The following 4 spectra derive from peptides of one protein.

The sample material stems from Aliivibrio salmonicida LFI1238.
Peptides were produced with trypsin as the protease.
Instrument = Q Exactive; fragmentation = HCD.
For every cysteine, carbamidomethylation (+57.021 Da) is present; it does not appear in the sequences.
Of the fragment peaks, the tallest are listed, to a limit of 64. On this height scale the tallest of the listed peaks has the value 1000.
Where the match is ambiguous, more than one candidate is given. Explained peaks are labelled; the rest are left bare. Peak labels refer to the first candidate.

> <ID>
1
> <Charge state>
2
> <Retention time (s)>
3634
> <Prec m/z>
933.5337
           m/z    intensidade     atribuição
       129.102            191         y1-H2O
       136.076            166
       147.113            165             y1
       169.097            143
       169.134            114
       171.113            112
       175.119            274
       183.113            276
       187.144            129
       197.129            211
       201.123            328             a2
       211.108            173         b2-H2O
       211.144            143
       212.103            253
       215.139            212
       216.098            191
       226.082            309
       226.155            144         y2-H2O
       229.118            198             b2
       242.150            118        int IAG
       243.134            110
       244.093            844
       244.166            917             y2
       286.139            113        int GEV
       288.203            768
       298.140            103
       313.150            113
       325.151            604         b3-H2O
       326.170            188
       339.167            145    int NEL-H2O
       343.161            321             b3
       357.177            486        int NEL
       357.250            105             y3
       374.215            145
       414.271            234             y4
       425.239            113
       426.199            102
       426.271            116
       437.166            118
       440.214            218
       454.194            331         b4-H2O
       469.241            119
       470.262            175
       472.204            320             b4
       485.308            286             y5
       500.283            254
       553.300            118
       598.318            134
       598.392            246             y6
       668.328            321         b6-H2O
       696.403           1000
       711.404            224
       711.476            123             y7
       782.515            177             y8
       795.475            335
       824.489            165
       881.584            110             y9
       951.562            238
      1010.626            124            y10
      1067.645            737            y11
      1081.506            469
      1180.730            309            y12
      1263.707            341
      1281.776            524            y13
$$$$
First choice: EVNELTLGEVAIIAGLPK - confident

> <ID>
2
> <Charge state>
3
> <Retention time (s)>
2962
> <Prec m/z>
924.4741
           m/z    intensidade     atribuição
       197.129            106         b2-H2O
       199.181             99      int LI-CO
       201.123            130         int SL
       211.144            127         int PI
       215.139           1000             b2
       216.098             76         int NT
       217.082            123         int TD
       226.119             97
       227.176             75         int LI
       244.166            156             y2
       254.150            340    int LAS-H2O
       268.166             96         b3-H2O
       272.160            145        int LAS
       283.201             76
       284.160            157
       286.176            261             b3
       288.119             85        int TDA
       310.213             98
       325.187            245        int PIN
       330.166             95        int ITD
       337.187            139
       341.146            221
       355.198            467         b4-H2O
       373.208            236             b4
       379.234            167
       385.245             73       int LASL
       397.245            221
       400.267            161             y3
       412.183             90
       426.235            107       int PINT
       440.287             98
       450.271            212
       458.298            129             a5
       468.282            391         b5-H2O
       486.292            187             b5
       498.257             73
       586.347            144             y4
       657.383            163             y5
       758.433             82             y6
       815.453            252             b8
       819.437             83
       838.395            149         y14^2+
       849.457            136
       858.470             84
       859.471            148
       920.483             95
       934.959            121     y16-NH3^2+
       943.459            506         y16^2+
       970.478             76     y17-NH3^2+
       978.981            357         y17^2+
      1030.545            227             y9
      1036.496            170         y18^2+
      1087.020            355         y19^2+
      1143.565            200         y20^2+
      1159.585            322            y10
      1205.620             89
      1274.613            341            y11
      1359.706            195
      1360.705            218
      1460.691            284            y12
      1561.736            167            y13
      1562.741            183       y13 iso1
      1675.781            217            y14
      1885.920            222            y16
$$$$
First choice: TLASLITDAPINTWDESQGTAWRPK - confident

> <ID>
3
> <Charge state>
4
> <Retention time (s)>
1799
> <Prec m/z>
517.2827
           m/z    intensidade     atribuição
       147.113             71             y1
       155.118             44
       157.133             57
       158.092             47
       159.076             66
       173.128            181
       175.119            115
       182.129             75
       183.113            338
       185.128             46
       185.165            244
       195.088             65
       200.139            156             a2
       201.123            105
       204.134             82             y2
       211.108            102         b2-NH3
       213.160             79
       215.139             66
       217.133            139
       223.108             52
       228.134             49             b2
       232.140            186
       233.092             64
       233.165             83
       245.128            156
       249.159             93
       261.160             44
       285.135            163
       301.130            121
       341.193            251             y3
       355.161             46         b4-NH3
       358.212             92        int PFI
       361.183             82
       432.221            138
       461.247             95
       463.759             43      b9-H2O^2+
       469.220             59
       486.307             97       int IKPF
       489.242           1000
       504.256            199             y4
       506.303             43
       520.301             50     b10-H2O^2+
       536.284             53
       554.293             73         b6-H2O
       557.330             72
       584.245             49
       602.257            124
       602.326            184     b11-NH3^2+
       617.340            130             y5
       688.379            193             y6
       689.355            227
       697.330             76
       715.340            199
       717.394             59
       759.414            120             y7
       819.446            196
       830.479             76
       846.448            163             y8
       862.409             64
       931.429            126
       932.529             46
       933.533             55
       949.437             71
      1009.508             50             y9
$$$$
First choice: QVGSSIKPFIYSAALYHGK - confident
Probably co-isolated: FHSTELFSIGAEGR [z=3] - y1 175.119, y2 232.140, b2 285.135, y3 361.183, y4 432.221, y5 489.242, b5 602.257, y7 689.355, b6 715.340, b7 862.409, b8 949.437

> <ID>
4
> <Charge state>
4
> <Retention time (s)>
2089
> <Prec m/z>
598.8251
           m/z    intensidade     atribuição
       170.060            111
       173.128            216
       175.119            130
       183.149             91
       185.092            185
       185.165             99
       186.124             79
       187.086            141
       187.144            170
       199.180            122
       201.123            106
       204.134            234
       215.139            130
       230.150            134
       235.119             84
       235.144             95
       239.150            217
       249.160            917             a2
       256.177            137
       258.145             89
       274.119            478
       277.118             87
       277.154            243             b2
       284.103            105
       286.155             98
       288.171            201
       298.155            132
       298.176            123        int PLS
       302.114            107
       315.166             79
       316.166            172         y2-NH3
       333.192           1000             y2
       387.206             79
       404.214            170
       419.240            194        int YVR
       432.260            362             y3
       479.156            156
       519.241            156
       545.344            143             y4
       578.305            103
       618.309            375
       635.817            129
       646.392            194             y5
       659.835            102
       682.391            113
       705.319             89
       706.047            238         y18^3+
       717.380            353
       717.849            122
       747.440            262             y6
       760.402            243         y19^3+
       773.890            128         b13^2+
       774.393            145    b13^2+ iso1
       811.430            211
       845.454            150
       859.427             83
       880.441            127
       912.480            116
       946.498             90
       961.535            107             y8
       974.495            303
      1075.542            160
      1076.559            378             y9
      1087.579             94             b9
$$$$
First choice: IYVRPLSEETKDDVTTIVWK - confident

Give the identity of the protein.
Penicillin-binding protein 1A (mrcA, B6EM36).

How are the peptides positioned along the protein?
EVNELTLGEVAIIAGLPK (187-204), IYVRPLSEETKDDVTTIVWK (409-428), QVGSSIKPFIYSAALYHGK (472-490), TLASLITDAPINTWDESQGTAWRPK (491-515).

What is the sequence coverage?
Together they cover 82 out of 832 residues (10%).